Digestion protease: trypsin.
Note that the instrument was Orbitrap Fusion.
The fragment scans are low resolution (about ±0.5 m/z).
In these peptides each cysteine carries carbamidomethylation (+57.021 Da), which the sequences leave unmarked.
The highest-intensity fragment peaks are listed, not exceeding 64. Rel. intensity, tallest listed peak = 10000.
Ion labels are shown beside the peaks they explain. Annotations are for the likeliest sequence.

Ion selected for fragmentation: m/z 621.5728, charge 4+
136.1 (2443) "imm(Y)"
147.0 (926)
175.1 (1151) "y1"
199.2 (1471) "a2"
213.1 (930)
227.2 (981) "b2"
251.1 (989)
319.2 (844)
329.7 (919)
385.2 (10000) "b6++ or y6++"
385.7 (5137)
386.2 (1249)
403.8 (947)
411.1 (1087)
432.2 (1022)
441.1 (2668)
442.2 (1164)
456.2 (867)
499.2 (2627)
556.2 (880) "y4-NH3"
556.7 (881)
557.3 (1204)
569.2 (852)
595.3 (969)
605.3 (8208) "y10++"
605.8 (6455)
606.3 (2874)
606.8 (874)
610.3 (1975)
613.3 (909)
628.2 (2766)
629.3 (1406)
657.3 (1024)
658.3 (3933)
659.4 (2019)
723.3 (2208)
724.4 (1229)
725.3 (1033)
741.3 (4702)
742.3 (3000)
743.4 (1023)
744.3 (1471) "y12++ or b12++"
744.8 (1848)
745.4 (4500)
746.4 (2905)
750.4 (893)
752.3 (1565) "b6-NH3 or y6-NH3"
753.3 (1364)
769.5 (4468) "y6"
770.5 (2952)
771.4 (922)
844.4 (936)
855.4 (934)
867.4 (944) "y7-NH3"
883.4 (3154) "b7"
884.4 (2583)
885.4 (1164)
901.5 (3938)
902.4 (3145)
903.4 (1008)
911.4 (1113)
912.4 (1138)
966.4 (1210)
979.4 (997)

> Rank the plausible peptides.
ILYHNQNIYDPDIDPVEIRR, confident

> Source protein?
Phosphate import ATP-binding protein PstB (pstB, Q10YP7), residues 78 to 97.

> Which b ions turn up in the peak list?
b2 and b7.